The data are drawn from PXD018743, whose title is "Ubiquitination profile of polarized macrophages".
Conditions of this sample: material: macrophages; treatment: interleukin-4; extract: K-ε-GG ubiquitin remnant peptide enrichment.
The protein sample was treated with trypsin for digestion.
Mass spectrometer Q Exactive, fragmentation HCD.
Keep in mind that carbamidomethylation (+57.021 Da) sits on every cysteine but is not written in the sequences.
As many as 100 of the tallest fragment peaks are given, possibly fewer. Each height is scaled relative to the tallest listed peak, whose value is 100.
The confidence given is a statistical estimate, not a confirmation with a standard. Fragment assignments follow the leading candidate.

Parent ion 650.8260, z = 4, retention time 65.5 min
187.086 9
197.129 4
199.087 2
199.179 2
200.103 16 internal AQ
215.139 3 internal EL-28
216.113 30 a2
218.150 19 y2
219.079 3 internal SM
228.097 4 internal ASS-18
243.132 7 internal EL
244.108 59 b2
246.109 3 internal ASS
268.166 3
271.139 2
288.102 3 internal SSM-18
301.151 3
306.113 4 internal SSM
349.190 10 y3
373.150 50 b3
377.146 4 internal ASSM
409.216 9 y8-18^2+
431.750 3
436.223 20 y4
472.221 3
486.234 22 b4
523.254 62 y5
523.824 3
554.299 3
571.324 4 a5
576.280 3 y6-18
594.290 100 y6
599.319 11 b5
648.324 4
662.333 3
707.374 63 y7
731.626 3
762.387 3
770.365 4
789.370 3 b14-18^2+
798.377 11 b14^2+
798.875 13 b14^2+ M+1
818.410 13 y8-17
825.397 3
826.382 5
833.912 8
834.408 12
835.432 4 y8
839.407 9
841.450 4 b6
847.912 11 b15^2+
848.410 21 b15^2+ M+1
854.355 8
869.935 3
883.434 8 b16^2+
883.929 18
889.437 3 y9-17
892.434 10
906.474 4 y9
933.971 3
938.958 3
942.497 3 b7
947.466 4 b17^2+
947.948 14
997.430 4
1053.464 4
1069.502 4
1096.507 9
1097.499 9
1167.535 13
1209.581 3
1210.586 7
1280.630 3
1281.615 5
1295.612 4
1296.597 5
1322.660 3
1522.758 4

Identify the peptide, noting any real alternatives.
GWELLK(gg)TSAGHEDGVAQLASSMAK (99%)

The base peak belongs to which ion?
m/z 594.290 is assigned as y6, that is, the last 6 residues (ASSMAK), charge 1+.